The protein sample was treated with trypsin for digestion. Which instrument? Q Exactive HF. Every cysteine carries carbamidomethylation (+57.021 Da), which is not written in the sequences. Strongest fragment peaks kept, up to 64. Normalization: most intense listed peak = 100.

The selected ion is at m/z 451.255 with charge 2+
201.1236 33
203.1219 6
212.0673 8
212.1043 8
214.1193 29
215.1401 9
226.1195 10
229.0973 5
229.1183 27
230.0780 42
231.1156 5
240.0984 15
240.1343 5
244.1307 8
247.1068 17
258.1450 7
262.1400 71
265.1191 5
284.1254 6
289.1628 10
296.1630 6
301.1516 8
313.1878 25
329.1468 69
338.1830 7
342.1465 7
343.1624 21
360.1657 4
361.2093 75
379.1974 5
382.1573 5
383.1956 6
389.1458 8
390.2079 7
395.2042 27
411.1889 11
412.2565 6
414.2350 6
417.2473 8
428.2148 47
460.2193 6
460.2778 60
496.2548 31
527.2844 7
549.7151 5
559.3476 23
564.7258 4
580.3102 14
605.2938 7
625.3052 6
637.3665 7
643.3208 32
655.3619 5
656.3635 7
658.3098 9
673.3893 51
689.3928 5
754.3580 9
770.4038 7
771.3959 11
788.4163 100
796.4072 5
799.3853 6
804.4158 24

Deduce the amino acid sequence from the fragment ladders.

Charge 2+ and m/z 451.255 put the neutral mass of the precursor at 900.495 Da.

The y ions, taken from the C-terminus, build up from water plus a proton (19.018):
y2 262.1400: +243.1222 = a gap, perhaps D + K, or R + S
y3 361.2093: +99.0693 = V
y4 460.2778: +99.0685 = V
y5 559.3476: +99.0698 = V
y6 673.3893: +114.0417 = N
y7 788.4163: +115.0270 = D
The last y ion falls 113.09 short of MH+, which corresponds to L/I

b ladder as read from the N-terminus, with a proton (1.007) as the base:
b2 229.1183: +228.1110 = a gap, perhaps D + L/I, or E + V, or M + P
b3 343.1624: +114.0441 = N

Combined: LDNVVV[gap 243.1222]. These steps give only the mass of each gap. Leu and Ile weigh the same, so both are written L.

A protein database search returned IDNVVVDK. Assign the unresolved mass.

243.1222: DK, 243.122 by calculation
Peptide mass: 900.492 Da (calculated).

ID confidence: 0.99
Explained peaks: a(2) = 201.12, int(NV) = 214.12, b(2) = 229.12, int(DN) = 230.08, y(2)-18 = 244.13, y(2) = 262.14, int(NVV) = 313.19, int(DNV) = 329.15, b(3) = 343.16, y(3) = 361.21, int(NVVV) = 412.26, int(DNVV) = 428.21, y(4) = 460.28, y(5) = 559.35, y(6)-17 = 656.36, y(6) = 673.39, y(7)-18 = 770.40, y(7)-17 = 771.40, y(7) = 788.42